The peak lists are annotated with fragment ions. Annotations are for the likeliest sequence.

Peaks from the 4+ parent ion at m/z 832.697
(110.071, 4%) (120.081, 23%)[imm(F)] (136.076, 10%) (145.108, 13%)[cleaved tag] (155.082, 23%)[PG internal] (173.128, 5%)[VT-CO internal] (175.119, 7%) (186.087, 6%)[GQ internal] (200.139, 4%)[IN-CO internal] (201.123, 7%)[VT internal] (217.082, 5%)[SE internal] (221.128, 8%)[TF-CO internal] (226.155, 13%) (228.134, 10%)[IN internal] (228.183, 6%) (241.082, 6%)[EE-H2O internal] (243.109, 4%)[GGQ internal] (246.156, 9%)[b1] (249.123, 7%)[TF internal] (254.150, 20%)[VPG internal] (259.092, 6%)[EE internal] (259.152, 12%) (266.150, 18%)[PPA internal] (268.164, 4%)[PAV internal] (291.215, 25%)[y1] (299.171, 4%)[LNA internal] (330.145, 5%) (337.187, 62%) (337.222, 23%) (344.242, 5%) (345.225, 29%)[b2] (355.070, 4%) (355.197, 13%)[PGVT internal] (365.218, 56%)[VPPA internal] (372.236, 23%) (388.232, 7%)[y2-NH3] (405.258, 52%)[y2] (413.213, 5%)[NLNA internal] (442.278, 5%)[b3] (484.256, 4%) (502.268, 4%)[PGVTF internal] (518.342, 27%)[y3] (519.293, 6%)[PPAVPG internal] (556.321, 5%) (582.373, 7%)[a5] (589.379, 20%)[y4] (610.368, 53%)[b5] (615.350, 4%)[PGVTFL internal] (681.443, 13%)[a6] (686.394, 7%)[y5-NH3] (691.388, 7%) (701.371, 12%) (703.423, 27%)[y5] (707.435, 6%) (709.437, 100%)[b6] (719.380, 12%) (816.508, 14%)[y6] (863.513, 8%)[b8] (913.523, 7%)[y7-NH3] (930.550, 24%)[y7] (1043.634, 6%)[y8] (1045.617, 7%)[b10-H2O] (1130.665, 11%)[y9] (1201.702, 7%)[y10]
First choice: [iTRAQ4plex]-TVPPAVPGVTFLSGGQSEEEASINLNAINK[iTRAQ4plex]
Chance of being right: 99%
Alternatives: none found
Modified residues: an iTRAQ 4-plex tag on the N-terminus and an iTRAQ 4-plex tag on K30 | Chemical formula: C141[13C]6H239N37[15N]2O48 | Share of listed intensity explained: 77% | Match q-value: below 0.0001 | Observed mass: 3326.759 Da | Order not shown by the fragments: P4-A5, P7-G8, V9-E20

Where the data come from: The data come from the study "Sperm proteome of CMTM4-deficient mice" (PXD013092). Source species: Mus musculus. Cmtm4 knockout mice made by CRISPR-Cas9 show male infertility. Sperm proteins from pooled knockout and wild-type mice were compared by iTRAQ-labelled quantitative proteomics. The sample: material: sperm; itraq mix: Cmtm4 knockout and wild type. Protein cleavage by trypsin. Spectra from Q Exactive.